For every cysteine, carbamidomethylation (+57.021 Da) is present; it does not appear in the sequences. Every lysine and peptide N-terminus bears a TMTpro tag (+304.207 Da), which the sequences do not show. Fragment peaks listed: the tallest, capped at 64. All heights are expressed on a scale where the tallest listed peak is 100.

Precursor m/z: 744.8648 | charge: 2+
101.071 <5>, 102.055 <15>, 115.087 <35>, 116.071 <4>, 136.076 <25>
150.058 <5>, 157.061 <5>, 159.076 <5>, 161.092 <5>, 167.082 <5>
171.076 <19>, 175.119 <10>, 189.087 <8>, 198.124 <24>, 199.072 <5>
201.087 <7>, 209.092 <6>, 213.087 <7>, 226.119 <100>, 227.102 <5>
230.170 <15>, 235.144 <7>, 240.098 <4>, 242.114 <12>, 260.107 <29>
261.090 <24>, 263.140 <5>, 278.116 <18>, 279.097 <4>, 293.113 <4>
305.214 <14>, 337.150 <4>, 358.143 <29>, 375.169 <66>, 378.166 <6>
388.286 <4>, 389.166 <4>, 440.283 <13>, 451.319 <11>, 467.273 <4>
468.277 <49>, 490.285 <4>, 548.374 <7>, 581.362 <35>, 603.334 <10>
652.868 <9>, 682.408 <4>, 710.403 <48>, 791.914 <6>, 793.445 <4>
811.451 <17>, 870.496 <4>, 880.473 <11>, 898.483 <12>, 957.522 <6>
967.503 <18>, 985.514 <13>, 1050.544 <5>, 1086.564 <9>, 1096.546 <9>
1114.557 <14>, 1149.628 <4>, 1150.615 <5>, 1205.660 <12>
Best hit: YLETSSEPQM (0.99)
Chemical formula: C58[13C]7H102N12[15N]2O23S
Calculated mass: 1487.7139 Da
Precursor mass error: +0.8 ppm
Backbone bonds with an ion: 9 of 9
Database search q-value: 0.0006
Measured neutral mass: 1487.715 Da
Residues the ladder does not order: none
What each peak is:
101.071 imm Q
102.055 imm E
136.076 imm Y
150.058 y1
161.092 int. TS-28
171.076 int. TS-18
189.087 int. TS
198.124 int. PQ-28
209.092 int. EP-18
226.119 int. PQ
227.102 int. EP
260.107 y2-18
261.090 y2-17
278.116 y2
305.214 whole tag
358.143 y3-17
375.169 y3
440.283 a1
468.277 b1
581.362 b2
682.408 a3
710.403 b3
793.445 b4-18
811.451 b4
880.473 b5-18
898.483 b5
957.522 a6
967.503 b6-18
985.514 b6
1086.564 a7
1096.546 b7-18
1114.557 b7

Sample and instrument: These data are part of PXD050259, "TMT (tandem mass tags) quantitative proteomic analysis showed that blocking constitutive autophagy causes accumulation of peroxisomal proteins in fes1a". The sample was taken from Arabidopsis thaliana. Sample details: material: seedlings; medium: MS solid medium. Peptides were produced with trypsin as the protease. Instrument: Q Exactive HF; fragmentation: HCD.